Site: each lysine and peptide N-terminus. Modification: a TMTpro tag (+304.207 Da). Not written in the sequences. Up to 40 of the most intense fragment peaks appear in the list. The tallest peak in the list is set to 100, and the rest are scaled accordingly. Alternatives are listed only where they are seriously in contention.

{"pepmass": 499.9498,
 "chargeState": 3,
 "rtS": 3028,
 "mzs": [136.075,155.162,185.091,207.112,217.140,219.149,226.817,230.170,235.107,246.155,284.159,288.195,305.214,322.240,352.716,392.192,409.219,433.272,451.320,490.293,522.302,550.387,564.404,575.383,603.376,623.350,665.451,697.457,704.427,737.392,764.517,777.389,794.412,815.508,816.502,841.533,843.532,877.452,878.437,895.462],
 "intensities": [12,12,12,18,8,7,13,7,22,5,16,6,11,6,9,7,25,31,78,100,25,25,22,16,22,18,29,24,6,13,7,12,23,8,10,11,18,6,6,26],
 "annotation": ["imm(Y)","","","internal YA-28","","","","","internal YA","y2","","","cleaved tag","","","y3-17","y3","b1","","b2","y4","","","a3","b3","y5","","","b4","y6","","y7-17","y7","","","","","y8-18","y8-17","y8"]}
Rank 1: QGITGNTLYAR
ID confidence: 0.99
Elemental formula: C59[13C]7H109N17[15N]2O20
Monoisotopic mass: 1496.8272 Da
Share of listed intensity explained: 55%
Bond coverage: 9 of 10
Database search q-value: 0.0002
From protein: Pyruvate dehydrogenase E1 component (ace, Q6MQR6)
Residues: 380-390
Measured neutral mass: 1496.828 Da

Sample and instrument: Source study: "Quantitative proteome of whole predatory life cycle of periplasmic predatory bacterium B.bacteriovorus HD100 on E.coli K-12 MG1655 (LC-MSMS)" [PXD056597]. Material from Bdellovibrio bacteriovorus HD100 was analysed. Conditions of this sample: strain: HD100 and K-12 MG1655; material: cell pellet; genotype: wild type; medium: Ca/HEPES buffer. Protease used: trypsin. Instrument = Orbitrap Fusion Lumos.